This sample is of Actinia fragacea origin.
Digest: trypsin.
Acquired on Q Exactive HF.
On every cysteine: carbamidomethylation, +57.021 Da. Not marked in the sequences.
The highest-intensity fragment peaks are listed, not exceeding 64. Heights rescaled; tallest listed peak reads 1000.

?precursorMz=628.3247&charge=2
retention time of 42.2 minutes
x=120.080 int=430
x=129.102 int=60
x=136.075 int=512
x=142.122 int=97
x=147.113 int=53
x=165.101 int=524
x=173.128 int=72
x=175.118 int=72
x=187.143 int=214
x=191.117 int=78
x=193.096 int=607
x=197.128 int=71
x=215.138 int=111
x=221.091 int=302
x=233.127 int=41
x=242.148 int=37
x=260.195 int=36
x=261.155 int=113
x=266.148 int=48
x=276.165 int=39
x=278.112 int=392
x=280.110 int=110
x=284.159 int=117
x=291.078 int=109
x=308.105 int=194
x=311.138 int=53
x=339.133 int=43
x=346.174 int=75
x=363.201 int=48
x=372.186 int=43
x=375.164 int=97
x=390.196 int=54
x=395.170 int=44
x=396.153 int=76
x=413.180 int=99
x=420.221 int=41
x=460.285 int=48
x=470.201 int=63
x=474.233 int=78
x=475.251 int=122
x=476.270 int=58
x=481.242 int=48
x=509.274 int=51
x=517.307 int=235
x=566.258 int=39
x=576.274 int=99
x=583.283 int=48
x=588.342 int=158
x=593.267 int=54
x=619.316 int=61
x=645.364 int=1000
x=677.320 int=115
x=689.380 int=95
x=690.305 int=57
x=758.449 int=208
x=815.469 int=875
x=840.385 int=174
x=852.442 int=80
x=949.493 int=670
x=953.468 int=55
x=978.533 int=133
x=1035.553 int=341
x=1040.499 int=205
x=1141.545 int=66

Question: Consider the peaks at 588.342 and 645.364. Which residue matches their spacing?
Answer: Gap 57.022: glycine (G), residue mass 57.021.

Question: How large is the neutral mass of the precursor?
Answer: Result 1254.635 Da; calc: (m/z − 1.00728) × 2.

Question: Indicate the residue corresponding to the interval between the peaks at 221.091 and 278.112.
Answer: Gap of 57.021 observed, consistent with residue mass 57.021 for glycine (G).

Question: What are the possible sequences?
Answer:
  GYGYGLGAGALTR | 0.99

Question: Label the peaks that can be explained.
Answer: immonium Y 136.075, y1+ 175.118, int. LT-CO 187.143, a2+ 193.096, int. LT-H2O 197.128, int. LT 215.138, b2+ 221.091, int. LGA 242.148, y2+ 276.165, b3+ 278.112, y4+ 460.285, y11-H2O++ 509.274, y5+ 517.307, y6+ 588.342, b6-H2O+ 593.267, prec-H2O++ 619.316, y7+ 645.364, y8+ 758.449, y9+ 815.469, y10+ 978.533, y11+ 1035.553

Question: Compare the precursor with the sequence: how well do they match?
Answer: The calculated m/z comes out at 628.3251, for an error of -0.7 ppm.

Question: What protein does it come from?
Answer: Cysteine and glycine-rich protein 1-like (LOC116306377, A0A6P8IYN5, Actinia tenebrosa), residues 76 to 88.

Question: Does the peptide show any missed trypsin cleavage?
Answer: Missed cleavages: none.